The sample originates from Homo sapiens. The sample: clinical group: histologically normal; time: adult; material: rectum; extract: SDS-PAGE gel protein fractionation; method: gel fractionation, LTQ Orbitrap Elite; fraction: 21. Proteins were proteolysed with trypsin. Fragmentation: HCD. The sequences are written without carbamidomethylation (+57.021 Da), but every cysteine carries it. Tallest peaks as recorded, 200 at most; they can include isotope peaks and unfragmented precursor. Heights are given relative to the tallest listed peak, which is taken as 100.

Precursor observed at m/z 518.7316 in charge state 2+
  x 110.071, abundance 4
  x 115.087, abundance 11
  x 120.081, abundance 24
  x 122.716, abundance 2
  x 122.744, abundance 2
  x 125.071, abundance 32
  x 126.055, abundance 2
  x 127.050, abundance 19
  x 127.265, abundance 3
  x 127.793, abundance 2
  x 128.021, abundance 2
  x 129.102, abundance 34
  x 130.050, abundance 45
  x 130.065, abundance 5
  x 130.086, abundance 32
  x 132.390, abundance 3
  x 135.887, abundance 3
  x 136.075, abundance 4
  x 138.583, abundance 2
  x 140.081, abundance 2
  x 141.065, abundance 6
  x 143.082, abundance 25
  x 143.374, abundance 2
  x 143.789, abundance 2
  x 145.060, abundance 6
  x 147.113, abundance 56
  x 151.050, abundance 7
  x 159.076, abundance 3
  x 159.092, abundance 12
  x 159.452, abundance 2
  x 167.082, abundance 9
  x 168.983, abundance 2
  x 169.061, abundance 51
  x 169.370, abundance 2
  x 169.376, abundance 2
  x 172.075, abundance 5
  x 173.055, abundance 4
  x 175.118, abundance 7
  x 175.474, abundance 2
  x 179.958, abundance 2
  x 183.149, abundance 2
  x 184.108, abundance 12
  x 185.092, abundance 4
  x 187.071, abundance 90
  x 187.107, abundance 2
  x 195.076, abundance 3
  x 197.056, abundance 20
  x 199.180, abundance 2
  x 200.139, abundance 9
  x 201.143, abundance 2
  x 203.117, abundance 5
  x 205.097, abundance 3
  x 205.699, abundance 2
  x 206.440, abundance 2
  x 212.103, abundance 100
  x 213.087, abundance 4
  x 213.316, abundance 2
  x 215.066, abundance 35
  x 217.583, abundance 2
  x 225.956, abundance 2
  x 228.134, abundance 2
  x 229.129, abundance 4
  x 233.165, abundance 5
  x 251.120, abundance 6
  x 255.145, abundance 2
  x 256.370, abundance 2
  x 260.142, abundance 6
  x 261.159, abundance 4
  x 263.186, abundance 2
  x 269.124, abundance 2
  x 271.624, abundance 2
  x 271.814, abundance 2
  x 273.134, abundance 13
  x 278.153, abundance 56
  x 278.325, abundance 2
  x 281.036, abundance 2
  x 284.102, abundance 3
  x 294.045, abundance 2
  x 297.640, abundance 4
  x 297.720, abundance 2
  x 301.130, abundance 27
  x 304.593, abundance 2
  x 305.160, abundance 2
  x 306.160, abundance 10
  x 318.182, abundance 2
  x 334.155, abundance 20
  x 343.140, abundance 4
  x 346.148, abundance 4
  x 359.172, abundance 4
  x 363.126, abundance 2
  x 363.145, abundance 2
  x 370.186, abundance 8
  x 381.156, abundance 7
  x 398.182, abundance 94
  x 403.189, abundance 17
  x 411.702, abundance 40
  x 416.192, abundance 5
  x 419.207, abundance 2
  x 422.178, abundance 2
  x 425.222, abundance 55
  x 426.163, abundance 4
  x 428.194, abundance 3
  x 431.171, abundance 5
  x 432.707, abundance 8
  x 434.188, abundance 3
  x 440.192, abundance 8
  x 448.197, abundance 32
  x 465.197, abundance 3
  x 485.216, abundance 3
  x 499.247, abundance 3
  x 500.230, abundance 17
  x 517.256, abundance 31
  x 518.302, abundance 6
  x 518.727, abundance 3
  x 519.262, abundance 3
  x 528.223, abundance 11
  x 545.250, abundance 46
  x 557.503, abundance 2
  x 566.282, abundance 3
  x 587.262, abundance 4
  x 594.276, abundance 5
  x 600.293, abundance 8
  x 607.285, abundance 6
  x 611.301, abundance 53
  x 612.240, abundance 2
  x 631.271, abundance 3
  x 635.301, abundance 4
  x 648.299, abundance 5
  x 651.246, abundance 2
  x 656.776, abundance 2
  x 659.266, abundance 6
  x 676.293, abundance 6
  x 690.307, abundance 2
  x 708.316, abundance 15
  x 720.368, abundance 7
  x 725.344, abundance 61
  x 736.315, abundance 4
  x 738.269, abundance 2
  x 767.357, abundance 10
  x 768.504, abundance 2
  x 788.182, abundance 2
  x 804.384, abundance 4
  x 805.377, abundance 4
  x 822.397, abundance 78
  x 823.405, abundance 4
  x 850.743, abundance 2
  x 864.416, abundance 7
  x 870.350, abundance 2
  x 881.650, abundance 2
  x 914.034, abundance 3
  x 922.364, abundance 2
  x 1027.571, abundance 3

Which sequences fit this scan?
* (ac)-GDPNWFMK (prob. 99%)

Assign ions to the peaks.
120.081 imm(F), 129.102 y1-H2O, 130.086 y1-NH3, 147.113 y1, 159.092 imm(W), 184.108 PN-CO internal, 185.092 DP-CO internal, 187.071 a2, 197.056 b2-H2O, 212.103 PN internal, 213.087 DP internal, 215.066 b2, 260.142 y2-H2O, 273.134 NW-CO internal, 278.153 y2, 297.640 y4-NH3^2+, 301.130 NW internal, 306.160 WF-CO internal, 334.155 WF internal, 398.182 PNW internal, 403.189 y6-NH3^2+, 411.702 y6^2+, 425.222 y3, 426.163 b4, 448.197 NWF internal, 465.197 WFM internal, 545.250 PNWF internal, 594.276 y4-NH3, 611.301 y4, 612.240 b5, 676.293 PNWFM internal, 708.316 y5-NH3, 725.344 y5, 805.377 y6-NH3, 822.397 y6, 823.405 y6 isotope

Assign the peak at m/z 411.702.
m/z 411.702 is labelled y6^2+, which refers to the last 6 residues (PNWFMK), charge 2+.

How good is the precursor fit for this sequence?
Theoretical m/z = 518.7315, thus error = +0.2 ppm.

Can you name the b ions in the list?
b2, b4 and b5.

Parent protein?
Transgelin (TAGLN, Q01995), residues 147 to 154.